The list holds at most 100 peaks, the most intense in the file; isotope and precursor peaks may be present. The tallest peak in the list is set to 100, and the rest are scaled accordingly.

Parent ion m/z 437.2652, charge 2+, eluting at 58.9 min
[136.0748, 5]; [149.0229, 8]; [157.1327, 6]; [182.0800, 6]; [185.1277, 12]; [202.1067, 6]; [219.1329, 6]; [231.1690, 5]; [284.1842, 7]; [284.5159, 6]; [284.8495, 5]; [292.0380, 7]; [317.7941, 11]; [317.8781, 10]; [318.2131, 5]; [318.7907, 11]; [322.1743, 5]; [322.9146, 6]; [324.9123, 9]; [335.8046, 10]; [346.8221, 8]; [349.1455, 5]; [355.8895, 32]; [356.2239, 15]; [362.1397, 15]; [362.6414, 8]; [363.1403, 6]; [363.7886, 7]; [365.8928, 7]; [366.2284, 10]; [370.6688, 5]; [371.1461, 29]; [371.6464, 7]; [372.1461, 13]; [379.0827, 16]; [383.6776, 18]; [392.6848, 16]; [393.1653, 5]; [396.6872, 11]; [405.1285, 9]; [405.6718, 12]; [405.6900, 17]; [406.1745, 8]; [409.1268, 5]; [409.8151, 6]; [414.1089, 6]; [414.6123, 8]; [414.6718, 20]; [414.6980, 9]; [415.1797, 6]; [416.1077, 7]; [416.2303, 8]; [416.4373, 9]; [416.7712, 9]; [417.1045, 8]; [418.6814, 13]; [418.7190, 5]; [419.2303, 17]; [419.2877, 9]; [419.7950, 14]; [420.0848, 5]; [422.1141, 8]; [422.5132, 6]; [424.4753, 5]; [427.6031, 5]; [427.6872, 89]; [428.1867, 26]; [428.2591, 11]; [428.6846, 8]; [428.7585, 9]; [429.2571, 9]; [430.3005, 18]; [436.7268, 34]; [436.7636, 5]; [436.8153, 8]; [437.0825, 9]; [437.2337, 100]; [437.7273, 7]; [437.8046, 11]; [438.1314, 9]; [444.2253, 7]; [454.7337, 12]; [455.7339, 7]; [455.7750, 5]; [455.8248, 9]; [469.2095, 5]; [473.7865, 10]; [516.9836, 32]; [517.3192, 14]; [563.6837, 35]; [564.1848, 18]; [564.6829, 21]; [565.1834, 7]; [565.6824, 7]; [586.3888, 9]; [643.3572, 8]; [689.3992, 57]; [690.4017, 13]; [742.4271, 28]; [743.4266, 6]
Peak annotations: 231.1690 is y2; 430.3005 is y4; 586.3888 is y6; 689.3992 is y7; 185.1277 is b2; 444.2253 is b5; 643.3572 is b7; 742.4271 is b8; 157.1327 is a2; 416.2303 is a5; 428.2591 is prec-H2O(2+); 428.7585 is prec-H2O(2+) isotope; 429.2571 is prec-H2O(2+) 2nd isotope; 690.4017 is y7 isotope; 743.4266 is b8 isotope
Matches: {"LACGVAKVL": "very strong"}
PTMs: none; Theoretical neutral mass: 872.5154 Da; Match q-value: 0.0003; Source protein: Thioredoxin-interacting protein (TXNIP, Q9H3M7); Protein's organism: Homo sapiens; Precursor neutral mass: 872.516 Da

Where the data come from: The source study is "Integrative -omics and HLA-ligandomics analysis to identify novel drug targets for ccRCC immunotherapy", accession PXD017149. Species: Homo sapiens. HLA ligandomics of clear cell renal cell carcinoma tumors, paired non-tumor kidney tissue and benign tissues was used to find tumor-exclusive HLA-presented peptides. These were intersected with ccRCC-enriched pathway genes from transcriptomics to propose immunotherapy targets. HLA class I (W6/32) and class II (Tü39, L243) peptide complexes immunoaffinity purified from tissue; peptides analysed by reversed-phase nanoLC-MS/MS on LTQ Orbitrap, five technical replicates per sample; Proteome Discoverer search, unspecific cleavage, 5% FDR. Keep in mind that nobody digested this sample with a protease before measuring it. Fragmentation was carried out by CID, with LTQ Orbitrap as the instrument.